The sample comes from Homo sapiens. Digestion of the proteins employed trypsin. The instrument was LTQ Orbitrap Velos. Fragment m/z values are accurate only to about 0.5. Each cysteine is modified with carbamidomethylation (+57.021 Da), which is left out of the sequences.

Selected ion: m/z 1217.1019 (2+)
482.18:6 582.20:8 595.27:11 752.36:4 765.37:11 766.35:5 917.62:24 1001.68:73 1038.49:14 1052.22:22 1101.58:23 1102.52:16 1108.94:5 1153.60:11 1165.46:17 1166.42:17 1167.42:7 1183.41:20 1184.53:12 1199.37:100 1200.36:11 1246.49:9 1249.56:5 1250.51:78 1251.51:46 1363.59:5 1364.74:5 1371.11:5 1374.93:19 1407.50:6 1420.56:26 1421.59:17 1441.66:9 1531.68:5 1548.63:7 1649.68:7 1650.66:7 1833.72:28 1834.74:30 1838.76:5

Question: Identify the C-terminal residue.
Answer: R, arginine.

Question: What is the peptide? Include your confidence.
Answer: ESNTPAPSTQGLPDSWGIIAEPR(+10)
Match probability: 99%
Not ruled out: none close

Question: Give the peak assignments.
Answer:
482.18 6 y4
582.20 8 b6-H2O
595.27 11 y5
752.36 4 ?
765.37 11 y7
766.35 5 ?
917.62 24 y17²⁺
1001.68 73 y19²⁺
1038.49 14 y9
1052.22 22 y20²⁺
1101.58 23 ?
1102.52 16 ?
1108.94 5 y21²⁺
1153.60 11 y10
1165.46 17 b12-H2O
1166.42 17 b12-NH3
1167.42 7 b12-NH3 isotope
1183.41 20 b12
1184.53 12 b12 isotope
1199.37 100 ?
1200.36 11 ?
1246.49 9 ?
1249.56 5 ?
1250.51 78 y11
1251.51 46 y11 isotope
1363.59 5 y12
1364.74 5 y12 isotope
1371.11 5 ?
1374.93 19 ?
1407.50 6 ?
1420.56 26 y13
1421.59 17 y13 isotope
1441.66 9 ?
1531.68 5 y14-NH3
1548.63 7 y14
1649.68 7 y15
1650.66 7 ?
1833.72 28 y17
1834.74 30 y17 isotope
1838.76 5 b18

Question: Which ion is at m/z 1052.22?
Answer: m/z 1052.22, ion y20²⁺, the last 20 residues (TPAPSTQGLPDSWGIIAEPR), charge 2+.